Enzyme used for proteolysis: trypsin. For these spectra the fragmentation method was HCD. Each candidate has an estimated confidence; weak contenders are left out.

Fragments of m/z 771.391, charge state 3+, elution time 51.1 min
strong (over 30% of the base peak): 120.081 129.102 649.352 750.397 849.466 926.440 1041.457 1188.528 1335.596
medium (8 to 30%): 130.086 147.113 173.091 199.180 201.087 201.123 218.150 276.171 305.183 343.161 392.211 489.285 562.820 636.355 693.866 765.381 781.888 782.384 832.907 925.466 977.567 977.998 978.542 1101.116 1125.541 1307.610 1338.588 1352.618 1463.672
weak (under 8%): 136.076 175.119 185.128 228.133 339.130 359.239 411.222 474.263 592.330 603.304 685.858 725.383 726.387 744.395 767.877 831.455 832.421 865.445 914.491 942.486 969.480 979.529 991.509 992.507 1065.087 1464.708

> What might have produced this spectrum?
[Gln->pyro-Glu]-QGSTQGRLDDFFKVTGSLSSAK
Match probability: 0.99
Other contenders: none

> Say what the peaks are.
147.113 (y1), 218.150 (y2), 305.183 (y3), 392.211 (y4), 592.330 (y6), 649.352 (y7), 750.397 (y8), 849.466 (y9), 977.567 (y10), 489.285 (y10 2+), 562.820 (y11 2+), 636.355 (y12 2+), 693.866 (y13 2+), 914.491 (y17 2+), 926.440 (b9), 1041.457 (b10), 1188.528 (b11), 1335.596 (b12), 1463.672 (b13), 781.888 (b14 2+), 129.102 (y1-H2O), 130.086 (y1-NH3), 201.123 (y2-NH3), 831.455 (y9-H2O), 339.130 (b4-H2O), 1307.610 (a12), 765.381 (precursor-H2O 3+), 276.171 (int(FK)), 120.081 (imm F), 782.384 (b14 2+ isotope)

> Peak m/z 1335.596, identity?
The peak at m/z 1335.596 belongs to b12, i.e. the first 12 residues (QGSTQGRLDDFF), charge 1+.